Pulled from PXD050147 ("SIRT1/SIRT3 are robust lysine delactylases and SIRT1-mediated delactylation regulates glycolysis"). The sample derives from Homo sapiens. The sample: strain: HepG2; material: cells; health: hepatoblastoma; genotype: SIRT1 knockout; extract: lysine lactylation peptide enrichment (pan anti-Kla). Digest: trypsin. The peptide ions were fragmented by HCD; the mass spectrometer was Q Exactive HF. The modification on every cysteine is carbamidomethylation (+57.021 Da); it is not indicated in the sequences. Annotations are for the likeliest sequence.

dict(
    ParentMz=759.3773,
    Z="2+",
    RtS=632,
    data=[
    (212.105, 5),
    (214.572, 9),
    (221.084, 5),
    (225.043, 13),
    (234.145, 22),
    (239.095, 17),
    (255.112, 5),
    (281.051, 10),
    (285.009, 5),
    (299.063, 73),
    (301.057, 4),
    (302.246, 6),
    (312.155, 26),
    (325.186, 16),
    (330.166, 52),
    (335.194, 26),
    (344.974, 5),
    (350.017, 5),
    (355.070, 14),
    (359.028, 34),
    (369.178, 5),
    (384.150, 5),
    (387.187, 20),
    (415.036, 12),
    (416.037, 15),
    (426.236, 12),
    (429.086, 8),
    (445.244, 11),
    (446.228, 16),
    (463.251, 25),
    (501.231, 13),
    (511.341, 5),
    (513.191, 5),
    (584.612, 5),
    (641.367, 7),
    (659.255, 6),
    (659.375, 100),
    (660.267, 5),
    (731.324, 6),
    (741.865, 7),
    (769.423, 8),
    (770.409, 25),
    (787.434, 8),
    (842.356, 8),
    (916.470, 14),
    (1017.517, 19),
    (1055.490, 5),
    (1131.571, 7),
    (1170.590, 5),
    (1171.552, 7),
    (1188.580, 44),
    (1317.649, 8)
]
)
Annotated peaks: y2 234.145, b2-H2O 312.155, int. QPV 325.186, b2 330.166, y3 335.194, b3-H2O 369.178, b3 387.187, int. PVQT 426.236, y4-H2O 445.244, y4-NH3 446.228, y4 463.251, b4 501.231, y6-H2O 641.367, y6 659.375, b6 731.324, y7-H2O 769.423, y7-NH3 770.409, y7 787.434, b7-NH3 842.356, y8 916.470, y9 1017.517, b9 1055.490, y10 1131.571, y11-H2O 1170.590, y11-NH3 1171.552, y11 1188.580, y12 1317.649
Top hit: K[Lactyl]EGNTEQPVQTSK
Assignment confidence: 0.90
Molecular formula: C62H104N18O26 | Calculated mass: 1516.7369 Da | Matched intensity: 64% | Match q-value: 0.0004 | Protein's organism: Homo sapiens | Order not shown by the fragments: P8-V9, S12-K13